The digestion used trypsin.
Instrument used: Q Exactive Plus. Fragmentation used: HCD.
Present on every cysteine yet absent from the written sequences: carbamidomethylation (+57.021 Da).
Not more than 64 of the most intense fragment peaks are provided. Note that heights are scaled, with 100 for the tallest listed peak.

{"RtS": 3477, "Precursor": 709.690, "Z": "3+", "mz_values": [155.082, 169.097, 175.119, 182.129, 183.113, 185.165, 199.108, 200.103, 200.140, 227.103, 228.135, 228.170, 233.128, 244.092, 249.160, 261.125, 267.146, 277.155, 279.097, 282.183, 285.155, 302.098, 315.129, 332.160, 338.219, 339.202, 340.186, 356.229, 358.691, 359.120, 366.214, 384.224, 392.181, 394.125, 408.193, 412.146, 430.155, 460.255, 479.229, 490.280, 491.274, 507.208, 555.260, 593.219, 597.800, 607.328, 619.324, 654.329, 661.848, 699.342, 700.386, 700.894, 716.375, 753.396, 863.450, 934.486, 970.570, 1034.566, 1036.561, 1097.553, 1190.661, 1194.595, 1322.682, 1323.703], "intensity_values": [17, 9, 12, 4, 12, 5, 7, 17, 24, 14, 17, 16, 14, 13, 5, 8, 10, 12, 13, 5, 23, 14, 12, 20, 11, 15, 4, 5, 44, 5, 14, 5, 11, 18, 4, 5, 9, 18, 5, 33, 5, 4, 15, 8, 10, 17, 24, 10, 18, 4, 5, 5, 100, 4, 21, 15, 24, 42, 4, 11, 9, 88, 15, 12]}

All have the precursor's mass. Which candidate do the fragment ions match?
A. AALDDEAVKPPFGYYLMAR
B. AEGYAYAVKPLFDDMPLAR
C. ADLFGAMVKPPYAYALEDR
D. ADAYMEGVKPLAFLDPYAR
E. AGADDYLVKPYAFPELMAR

Option E: AGADDYLVKPYAFPELMAR.

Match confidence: very high, 99%
Peak labels: 175.119 -> y1, 490.280 -> y4, 619.324 -> y5, 716.375 -> y6, 358.691 -> y6^2+, 863.450 -> y7, 934.486 -> y8, 1097.553 -> y9, 1194.595 -> y10, 597.800 -> y10^2+, 1322.682 -> y11, 661.848 -> y11^2+, 200.103 -> b3, 315.129 -> b4, 430.155 -> b5, 593.219 -> b6, 699.342 -> y6-NH3, 412.146 -> b5-H2O, 199.108 -> int. PE-CO, 227.103 -> int. PE, 228.170 -> int. VK, 233.128 -> int. PY-CO, 244.092 -> int. GAD, 249.160 -> int. YL-CO, 261.125 -> int. PY, 277.155 -> int. YL, 279.097 -> int. DY, 302.098 -> int. ADD, 332.160 -> int. PYA, 340.186 -> int. PEL, 359.120 -> int. GADD, 392.181 -> int. DYL, 394.125 -> int. DDY, 460.255 -> int. KPYA, 479.229 -> int. PYAF, 507.208 -> int. DDYL
Probable second peptide in the scan: QVGVPALVVFM[+15.9949]NK (2+), giving 228.135 -> b2, 285.155 -> b3, 384.224 -> b4, 408.193 -> y3, 555.260 -> y4, 654.329 -> y5, 753.396 -> y6, 1034.566 -> y9, 1190.661 -> y11